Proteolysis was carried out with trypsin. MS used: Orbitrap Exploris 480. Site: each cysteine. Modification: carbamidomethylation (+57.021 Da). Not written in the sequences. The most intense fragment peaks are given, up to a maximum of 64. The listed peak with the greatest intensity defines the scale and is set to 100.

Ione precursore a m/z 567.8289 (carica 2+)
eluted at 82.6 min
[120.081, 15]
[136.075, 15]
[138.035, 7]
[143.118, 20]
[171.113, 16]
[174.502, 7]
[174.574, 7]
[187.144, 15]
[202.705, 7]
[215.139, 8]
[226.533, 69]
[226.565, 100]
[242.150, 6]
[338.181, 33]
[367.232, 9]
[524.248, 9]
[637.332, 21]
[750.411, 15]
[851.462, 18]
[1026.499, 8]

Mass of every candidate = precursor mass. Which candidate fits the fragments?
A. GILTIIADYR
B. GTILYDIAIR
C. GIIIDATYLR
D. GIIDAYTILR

A
Matched ions (b and y): 6 for A, 1 for B, 2 for C and 2 for D.

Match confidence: confident, 99%
Explained peaks: immonium Y at 136.075, a2+ at 143.118, b2+ at 171.113, y2+ at 338.181, b4-H2O+ at 367.232, y4+ at 524.248, y5+ at 637.332, y6+ at 750.411, y7+ at 851.462